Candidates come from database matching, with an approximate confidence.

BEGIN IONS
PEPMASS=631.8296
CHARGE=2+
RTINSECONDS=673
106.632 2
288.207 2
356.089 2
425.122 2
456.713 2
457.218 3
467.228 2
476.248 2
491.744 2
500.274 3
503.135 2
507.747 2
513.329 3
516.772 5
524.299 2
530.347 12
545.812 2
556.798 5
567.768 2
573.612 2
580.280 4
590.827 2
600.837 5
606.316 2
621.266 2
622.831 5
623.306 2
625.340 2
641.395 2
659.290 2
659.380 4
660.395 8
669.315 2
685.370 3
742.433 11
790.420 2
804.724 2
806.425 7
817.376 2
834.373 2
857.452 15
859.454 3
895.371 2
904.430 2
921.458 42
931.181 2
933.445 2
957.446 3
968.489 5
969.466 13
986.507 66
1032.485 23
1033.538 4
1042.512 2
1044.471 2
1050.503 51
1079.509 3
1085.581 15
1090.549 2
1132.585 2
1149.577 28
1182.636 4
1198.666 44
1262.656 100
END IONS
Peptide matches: {"LVEDM[Oxidation]ENKIR": "very strong"}
Modified residues: oxidation on M5
Chemical formula: C52H91N15O19S
Theoretical neutral mass: 1261.6336 Da
Error: +8.7 ppm
Taxon: Mus musculus
Precursor neutral mass: 1261.645 Da
Fragment annotation: y2 at 288.207 | y4 at 530.347 | precursor-H2O^2+ at 622.831 | b6-CH4SO at 669.315 | y6-CH4SO at 742.433 | y6 at 806.425 | y7-NH3 at 904.430 | y7 at 921.458 | b8-H2O at 957.446 | y8-CH4SO at 986.507 | y8-H2O at 1032.485 | y8 at 1050.503 | y9 at 1149.577 | precursor at 1262.656

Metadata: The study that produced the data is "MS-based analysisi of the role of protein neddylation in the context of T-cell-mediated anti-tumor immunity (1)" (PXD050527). Sample: Mus musculus. The study asks how protein neddylation (NEDD8 conjugation, dependent on NAE1) shapes CD8+ T-cell anti-tumor function. Proteomes of activated NAE1-knockout CD8+ T cells and of CD8+ T cells treated with the neddylation inhibitor MLN4924 were compared with controls, and NEDD8 interactors were examined. Sample details: extract: SDS-PAGE lane, in-gel tryptic digest. The proteins underwent trypsin digestion. The instrument was timsTOF Pro.